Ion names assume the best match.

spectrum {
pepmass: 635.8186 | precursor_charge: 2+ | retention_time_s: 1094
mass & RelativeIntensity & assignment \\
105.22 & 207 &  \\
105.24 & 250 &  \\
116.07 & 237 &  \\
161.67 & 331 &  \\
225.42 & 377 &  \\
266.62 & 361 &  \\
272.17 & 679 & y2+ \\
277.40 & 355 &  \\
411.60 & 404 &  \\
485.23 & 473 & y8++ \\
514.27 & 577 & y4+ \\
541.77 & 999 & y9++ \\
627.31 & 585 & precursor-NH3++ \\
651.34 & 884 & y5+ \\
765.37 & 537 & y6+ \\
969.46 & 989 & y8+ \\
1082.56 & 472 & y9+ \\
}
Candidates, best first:
#1 STLGFNHQNPR - firm, 99%
Modified residues: none
Precursor error: +1.0 ppm
Intensity explained: 71%
Cleavages seen: 6 of 10
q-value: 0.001
Specificity: one end was not made by the enzyme

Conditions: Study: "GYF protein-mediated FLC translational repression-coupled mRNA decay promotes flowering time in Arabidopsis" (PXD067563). The biological source of the sample is Arabidopsis thaliana. Enzyme: trypsin. Measured on Orbitrap Eclipse (HCD).